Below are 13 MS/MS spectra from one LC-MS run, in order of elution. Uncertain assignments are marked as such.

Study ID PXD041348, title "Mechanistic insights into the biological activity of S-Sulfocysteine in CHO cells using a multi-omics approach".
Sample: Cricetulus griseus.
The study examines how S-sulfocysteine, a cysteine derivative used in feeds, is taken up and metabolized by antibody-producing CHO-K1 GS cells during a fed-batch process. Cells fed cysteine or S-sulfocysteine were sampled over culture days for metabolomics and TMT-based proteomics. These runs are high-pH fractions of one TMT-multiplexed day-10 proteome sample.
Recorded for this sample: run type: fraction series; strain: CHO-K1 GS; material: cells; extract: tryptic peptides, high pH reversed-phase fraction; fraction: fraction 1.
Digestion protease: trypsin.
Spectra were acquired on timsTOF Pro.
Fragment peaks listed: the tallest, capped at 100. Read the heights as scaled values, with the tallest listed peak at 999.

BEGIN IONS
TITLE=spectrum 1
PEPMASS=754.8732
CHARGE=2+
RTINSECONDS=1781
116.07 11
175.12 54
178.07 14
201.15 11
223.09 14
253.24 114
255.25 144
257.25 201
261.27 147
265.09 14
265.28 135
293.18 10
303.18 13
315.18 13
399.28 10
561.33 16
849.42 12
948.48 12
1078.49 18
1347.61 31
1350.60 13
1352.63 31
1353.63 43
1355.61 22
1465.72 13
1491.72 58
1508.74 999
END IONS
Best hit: [TMTpro]-QQC[Carbamidomethyl]QVEEQR (0.90)
Precursor error: -3.7 ppm
Backbone bonds with an ion: 5 of 8
Protein: GRIP and coiled-coil domain-containing protein 1 (Gcc1, G3GZ80)
Protein positions: 354-362
Taxon: Cricetulus griseus
Neutral mass: 1507.732 Da
Marked peaks: 175.12 (y1) | 303.18 (y2) | 561.33 (b2) | 849.42 (b4) | 948.48 (b5) | 1508.74 (precursor)

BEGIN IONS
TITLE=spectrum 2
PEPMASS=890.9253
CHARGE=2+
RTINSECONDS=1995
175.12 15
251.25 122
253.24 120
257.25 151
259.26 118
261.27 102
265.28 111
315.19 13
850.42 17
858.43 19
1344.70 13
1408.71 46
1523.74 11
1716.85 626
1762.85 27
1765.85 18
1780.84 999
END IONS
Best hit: [Acetyl]-SQDQGEK[TMTpro]ENPM[Oxidation]R (0.90)
Precursor error: -1.2 ppm
Backbone bonds with an ion: 3 of 11
Neutral mass: 1779.836 Da
Marked peaks: 175.12 (y1) | 1408.71 (y9) | 1523.74 (y10) | 1780.84 (precursor)

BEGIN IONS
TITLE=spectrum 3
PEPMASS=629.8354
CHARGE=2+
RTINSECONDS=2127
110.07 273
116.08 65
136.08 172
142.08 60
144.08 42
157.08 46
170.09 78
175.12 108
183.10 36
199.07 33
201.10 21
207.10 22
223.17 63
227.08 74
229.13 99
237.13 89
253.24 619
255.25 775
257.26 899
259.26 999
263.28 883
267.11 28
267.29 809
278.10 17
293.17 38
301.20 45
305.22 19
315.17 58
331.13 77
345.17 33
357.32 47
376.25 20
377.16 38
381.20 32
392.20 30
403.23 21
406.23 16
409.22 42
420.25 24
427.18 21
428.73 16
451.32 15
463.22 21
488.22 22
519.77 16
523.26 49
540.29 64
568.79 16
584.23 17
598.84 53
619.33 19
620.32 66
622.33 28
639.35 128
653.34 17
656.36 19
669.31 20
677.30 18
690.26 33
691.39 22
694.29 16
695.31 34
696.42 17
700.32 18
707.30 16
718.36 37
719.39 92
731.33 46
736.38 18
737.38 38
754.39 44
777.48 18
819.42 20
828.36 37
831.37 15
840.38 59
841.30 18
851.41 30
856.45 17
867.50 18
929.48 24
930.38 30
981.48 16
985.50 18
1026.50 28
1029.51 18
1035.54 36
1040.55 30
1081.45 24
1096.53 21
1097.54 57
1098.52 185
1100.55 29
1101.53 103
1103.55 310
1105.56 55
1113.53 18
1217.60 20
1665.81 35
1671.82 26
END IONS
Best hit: [TMTpro]-AEDVHEVR (0.90)
Precursor error: -6.0 ppm
Backbone bonds with an ion: 7 of 7
Neutral mass: 1257.656 Da
Marked peaks: 110.07 (H immonium) | 175.12 (y1) | 376.25 (b1) | 403.23 (y3) | 428.73 (b5(2+)) | 523.26 (y4-NH3) | 540.29 (y4) | 620.32 (b3) | 622.33 (y5-NH3) | 639.35 (y5) | 719.39 (b4) | 736.38 (y6-H2O) | 754.39 (y6) | 856.45 (b5) | 985.50 (b6)

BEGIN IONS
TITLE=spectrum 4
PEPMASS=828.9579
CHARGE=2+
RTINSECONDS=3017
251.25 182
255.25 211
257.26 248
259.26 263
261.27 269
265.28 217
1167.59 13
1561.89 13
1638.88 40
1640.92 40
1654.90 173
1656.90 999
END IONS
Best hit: [TMTpro]-SVTENQENK[TMTpro] (0.60)
Neutral mass: 1655.901 Da
Marked peaks: 1656.90 (precursor)

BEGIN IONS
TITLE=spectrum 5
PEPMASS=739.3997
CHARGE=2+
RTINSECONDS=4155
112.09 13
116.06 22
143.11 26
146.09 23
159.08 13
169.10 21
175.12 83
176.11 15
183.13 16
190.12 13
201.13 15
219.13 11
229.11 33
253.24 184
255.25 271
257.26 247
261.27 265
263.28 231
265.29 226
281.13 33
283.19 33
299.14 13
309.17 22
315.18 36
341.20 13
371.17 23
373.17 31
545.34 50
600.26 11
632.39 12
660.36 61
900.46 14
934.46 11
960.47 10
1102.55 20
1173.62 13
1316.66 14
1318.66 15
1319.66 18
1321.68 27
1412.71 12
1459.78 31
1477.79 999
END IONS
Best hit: [TMTpro]-AAAGGADDLSAVR (0.90)
Precursor error: -0.6 ppm
Backbone bonds with an ion: 5 of 12
Neutral mass: 1476.785 Da
Marked peaks: 112.09 (R-NH3 immonium) | 175.12 (y1) | 545.34 (y5) | 660.36 (y6) | 960.47 (y10) | 1102.55 (y12) | 1477.79 (precursor)

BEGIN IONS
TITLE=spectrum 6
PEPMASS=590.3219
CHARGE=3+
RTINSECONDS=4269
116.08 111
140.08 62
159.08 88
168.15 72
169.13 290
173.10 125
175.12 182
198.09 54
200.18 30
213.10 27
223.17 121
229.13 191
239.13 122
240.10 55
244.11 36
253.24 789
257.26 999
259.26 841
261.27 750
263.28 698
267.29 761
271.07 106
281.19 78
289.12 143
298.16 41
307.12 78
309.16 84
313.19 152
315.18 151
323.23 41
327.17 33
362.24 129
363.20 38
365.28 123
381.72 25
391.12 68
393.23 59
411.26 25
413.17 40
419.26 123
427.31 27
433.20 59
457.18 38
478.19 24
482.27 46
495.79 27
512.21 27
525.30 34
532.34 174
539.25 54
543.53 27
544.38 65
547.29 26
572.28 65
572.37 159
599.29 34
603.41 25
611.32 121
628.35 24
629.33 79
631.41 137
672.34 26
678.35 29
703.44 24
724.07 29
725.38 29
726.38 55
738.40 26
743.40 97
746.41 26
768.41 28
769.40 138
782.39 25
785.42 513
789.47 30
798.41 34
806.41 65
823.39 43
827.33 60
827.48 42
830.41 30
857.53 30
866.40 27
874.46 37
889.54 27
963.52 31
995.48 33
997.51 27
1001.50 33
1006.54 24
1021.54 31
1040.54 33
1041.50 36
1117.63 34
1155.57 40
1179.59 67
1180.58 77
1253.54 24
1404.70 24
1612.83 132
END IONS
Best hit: [TMTpro]-GPLPAEDPVREER (0.90)
Precursor error: -0.1 ppm
Backbone bonds with an ion: 4 of 12
Neutral mass: 1767.944 Da
Marked peaks: 175.12 (y1) | 433.20 (y3) | 544.38 (a3) | 572.28 (y4-NH3) | 572.37 (b3) | 599.29 (y10(2+)) | 768.41 (y6-NH3) | 785.42 (y6) | 1179.59 (y10-H2O) | 1180.58 (y10-NH3)

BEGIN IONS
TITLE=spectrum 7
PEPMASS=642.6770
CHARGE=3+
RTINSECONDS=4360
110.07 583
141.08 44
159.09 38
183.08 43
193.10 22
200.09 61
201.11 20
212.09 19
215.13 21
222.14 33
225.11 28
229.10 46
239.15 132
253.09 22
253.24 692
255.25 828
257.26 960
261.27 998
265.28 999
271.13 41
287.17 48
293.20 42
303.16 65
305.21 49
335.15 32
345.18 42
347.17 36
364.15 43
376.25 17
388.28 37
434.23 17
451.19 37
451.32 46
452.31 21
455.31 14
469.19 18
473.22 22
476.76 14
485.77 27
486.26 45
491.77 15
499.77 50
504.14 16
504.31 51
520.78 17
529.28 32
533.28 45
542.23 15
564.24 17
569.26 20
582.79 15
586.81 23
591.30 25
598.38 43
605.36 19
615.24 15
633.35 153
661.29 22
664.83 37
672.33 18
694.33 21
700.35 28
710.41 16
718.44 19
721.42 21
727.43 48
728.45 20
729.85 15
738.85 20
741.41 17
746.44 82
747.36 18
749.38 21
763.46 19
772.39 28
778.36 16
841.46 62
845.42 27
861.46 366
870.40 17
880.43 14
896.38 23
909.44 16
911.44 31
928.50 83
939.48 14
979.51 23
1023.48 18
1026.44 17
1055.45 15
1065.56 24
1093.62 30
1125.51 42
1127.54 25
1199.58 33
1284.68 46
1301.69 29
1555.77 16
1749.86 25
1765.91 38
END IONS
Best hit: [TMTpro]-AQEIDHSNEFK[TMTpro] (0.99)
Precursor error: -2.5 ppm
Backbone bonds with an ion: 10 of 10
Protein: Isovaleryl-CoA dehydrogenase, mitochondrial (Ivd, A0A9J7G720)
Protein positions: 64-74
Taxon: Cricetulus griseus
Neutral mass: 1925.009 Da
Marked peaks: 110.07 (H immonium) | 305.21 (tag ion) | 376.25 (b1) | 451.32 (y1) | 499.77 (b6(2+)) | 504.31 (b2) | 533.28 (y6(2+)) | 591.30 (b8-H2O(2+)) | 598.38 (y2) | 605.36 (a3) | 633.35 (b3) | 664.83 (b9(2+)) | 710.41 (y3-NH3) | 718.44 (a4) | 727.43 (y3) | 729.85 (b10-NH3(2+)) | 746.44 (b4) | 841.46 (y4) | 861.46 (b5) | 928.50 (y5) | 1065.56 (y6) | 1199.58 (b8)

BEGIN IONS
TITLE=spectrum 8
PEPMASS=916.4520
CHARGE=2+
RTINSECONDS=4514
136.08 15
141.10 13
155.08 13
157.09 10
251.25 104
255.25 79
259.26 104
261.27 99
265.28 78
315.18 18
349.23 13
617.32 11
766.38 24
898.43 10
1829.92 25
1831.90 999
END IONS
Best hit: [TMTpro]-VVSNDDGSISYESR (0.60)
Neutral mass: 1830.889 Da
Marked peaks: 136.08 (Y immonium) | 898.43 (y8) | 1831.90 (precursor)

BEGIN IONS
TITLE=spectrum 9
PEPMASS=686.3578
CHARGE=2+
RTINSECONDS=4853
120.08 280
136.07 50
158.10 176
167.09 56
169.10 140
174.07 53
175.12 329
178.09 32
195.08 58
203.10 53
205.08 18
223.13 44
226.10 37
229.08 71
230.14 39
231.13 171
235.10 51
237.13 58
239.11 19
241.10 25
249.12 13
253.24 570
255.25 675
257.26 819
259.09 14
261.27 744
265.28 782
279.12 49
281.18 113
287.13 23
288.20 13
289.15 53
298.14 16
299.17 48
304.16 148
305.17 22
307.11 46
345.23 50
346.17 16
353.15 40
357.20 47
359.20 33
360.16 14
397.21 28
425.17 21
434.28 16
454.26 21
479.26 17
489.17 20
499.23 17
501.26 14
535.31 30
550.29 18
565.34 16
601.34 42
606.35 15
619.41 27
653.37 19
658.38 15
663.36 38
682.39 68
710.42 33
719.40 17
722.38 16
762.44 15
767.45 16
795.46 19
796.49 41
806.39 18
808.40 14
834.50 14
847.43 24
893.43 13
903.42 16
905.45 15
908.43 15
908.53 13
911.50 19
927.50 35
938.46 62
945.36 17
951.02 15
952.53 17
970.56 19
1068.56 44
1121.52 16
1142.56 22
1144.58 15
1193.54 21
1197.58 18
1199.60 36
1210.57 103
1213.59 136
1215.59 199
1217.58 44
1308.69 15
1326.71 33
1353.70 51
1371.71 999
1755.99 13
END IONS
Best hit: [TMTpro]-ETFLSADER (0.90)
Precursor error: +0.6 ppm
Backbone bonds with an ion: 6 of 8
Neutral mass: 1370.701 Da
Marked peaks: 175.12 (y1) | 304.16 (y2) | 535.31 (b2) | 682.39 (b3) | 795.46 (b4) | 938.46 (y8) | 1068.56 (b7) | 1197.58 (b8) | 1371.71 (precursor)

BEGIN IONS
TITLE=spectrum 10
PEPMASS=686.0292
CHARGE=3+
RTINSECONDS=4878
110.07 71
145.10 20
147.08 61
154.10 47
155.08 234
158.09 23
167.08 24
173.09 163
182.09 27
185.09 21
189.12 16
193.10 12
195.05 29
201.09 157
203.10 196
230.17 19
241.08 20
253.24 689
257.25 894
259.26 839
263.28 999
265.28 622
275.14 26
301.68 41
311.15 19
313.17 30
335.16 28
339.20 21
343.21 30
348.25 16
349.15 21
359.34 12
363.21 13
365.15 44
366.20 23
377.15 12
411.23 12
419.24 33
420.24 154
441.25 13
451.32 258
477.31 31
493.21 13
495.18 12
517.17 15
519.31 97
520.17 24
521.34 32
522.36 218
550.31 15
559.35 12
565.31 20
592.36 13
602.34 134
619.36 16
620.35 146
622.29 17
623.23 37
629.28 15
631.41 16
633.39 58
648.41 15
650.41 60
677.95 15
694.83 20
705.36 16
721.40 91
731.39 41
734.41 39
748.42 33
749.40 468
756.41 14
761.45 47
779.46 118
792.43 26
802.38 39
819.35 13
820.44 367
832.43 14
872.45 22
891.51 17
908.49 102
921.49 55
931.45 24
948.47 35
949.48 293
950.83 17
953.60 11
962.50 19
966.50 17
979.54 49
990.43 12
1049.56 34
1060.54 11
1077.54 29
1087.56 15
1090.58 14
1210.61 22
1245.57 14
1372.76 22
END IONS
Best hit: [TMTpro]-DVTEAEQAEEQAK[TMTpro] (0.99)
Precursor error: +2.0 ppm
Backbone bonds with an ion: 12 of 12
Neutral mass: 2055.066 Da
Marked peaks: 420.24 (b1) | 451.32 (y1) | 519.31 (b2) | 522.36 (y2) | 592.36 (a3) | 602.34 (b3-H2O) | 620.35 (b3) | 633.39 (y3-NH3) | 650.41 (y3) | 721.40 (a4) | 731.39 (b4-H2O) | 749.40 (b4) | 761.45 (y4-H2O) | 779.46 (y4) | 820.44 (b5) | 908.49 (y5) | 949.48 (b6) | 962.50 (y6-NH3) | 979.54 (y6) | 1077.54 (b7) | 1090.58 (y7-NH3)

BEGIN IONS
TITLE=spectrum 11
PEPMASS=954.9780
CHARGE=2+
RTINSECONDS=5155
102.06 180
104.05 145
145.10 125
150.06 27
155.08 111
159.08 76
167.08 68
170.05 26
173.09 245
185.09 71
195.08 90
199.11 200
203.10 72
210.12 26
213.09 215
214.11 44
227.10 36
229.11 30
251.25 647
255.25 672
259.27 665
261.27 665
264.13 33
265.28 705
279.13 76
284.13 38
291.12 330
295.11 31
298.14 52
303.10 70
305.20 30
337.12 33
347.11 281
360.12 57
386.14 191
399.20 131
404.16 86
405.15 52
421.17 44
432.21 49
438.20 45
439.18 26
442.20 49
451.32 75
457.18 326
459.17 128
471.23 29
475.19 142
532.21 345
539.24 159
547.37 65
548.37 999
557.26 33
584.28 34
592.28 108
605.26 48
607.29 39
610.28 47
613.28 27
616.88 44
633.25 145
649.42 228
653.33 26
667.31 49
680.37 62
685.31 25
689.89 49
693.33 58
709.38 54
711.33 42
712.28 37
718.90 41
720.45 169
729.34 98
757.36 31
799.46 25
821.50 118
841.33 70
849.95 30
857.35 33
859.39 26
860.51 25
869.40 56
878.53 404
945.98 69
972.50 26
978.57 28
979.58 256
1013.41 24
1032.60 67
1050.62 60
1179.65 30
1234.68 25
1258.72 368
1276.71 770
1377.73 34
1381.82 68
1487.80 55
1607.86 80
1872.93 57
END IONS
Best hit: [Acetyl]-METAGTPEATGTATPK[TMTpro] (0.99)
Precursor error: -3.0 ppm
Backbone bonds with an ion: 14 of 15
Protein: Partner of Y14 and mago isoform X4 (Pym1, A0A9J7F1G5)
Protein positions: 1-16
Taxon: Cricetulus griseus
Neutral mass: 1907.941 Da
Marked peaks: 104.05 (M immonium) | 155.08 (int. TA-H2O) | 159.08 (int. GT) | 173.09 (int. TA) | 199.11 (int. TP) | 227.10 (int. PE) | 298.14 (int. PEA) | 303.10 (b2) | 386.14 (b3-H2O) | 404.16 (b3) | 451.32 (y1) | 457.18 (b4-H2O) | 475.19 (b4) | 532.21 (b5) | 548.37 (y2) | 557.26 (int. PEATGT) | 605.26 (a6) | 633.25 (b6) | 649.42 (y3) | 680.37 (y11-H2O(2+)) | 709.38 (y12-NH3(2+)) | 712.28 (b7-H2O) | 720.45 (y4) | 821.50 (y5) | 841.33 (b8-H2O) | 860.51 (y6-H2O) | 878.53 (y6) | 945.98 (precursor-H2O(2+)) | 979.58 (y7) | 1013.41 (b10-H2O) | 1032.60 (y8-H2O) | 1050.62 (y8) | 1179.65 (y9) | 1258.72 (y10-H2O) | 1276.71 (y10) | 1377.73 (y11) | 1487.80 (y13-H2O)

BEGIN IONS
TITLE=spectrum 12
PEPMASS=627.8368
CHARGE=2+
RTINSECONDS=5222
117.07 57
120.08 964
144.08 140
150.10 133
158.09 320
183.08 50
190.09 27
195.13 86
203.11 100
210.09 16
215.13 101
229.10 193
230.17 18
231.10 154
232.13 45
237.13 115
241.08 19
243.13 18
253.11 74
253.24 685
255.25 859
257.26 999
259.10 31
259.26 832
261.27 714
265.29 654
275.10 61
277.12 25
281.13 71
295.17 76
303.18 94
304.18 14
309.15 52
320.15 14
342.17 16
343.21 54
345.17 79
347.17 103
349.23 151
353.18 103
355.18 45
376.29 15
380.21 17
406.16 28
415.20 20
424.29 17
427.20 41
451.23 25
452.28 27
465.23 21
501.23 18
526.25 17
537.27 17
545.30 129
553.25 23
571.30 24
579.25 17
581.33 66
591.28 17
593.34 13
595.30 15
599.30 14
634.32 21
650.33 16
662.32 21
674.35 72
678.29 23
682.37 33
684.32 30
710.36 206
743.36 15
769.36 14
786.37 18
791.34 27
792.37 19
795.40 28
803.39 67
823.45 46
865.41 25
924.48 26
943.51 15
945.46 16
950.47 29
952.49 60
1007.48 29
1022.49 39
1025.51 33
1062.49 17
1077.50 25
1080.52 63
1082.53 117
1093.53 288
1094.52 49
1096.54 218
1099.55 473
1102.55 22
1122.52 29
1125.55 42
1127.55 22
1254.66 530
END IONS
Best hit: [TMTpro]-FEELEAGR (0.98)
Precursor error: +1.1 ppm
Backbone bonds with an ion: 5 of 7
Neutral mass: 1253.659 Da
Marked peaks: 120.08 (F immonium) | 158.09 (y1-NH3) | 303.18 (y3) | 424.29 (a1) | 452.28 (b1) | 545.30 (y5) | 581.33 (b2) | 674.35 (y6) | 682.37 (a3) | 710.36 (b3) | 786.37 (y7-NH3) | 803.39 (y7) | 823.45 (b4) | 952.49 (b5) | 1254.66 (precursor)

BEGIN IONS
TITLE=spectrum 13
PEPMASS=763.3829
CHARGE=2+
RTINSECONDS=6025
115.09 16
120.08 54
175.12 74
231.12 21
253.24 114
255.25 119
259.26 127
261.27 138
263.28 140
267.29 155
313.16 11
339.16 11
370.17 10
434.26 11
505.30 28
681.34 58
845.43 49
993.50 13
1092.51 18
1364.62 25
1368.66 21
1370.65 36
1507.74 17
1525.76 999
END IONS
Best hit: [TMTpro]-EAPQDFFPDR (0.90)
Precursor error: -1.4 ppm
Backbone bonds with an ion: 4 of 9
Neutral mass: 1524.751 Da
Marked peaks: 120.08 (F immonium) | 175.12 (y1) | 370.17 (y3-NH3) | 434.26 (b1) | 505.30 (b2) | 681.34 (y5) | 845.43 (b5) | 1092.51 (y9) | 1525.76 (precursor)